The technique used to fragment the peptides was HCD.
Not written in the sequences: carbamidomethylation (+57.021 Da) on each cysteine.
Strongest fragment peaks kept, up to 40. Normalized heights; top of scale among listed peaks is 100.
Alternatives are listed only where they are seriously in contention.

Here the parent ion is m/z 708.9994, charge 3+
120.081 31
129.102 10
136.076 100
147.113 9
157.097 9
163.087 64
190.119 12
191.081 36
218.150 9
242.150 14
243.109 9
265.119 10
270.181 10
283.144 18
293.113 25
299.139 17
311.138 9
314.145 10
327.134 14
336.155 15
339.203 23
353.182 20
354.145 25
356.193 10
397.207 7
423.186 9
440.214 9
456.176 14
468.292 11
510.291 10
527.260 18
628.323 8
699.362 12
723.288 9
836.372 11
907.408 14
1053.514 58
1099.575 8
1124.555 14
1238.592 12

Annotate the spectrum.
147.113 (y1), 218.150 (y2), 468.292 (y4), 628.323 (y5), 699.362 (y6), 1053.514 (y9), 527.260 (y9²⁺), 1124.555 (y10), 1238.592 (y11), 191.081 (b1), 354.145 (b2), 129.102 (y1-H2O), 163.087 (a1), 242.150 (IQ internal), 243.109 (QN internal), 265.119 (YE-CO internal), 293.113 (YE internal), 299.139 (YY-CO internal), 314.145 (QNA internal), 327.134 (YY internal), 356.193 (IQN internal), 456.176 (YYE internal), 723.288 (PEQACH internal), 120.081 (immonium F), 136.076 (immonium Y)

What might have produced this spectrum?
[Carbamyl]-FYYEIQNAPEQACHLAK [firm]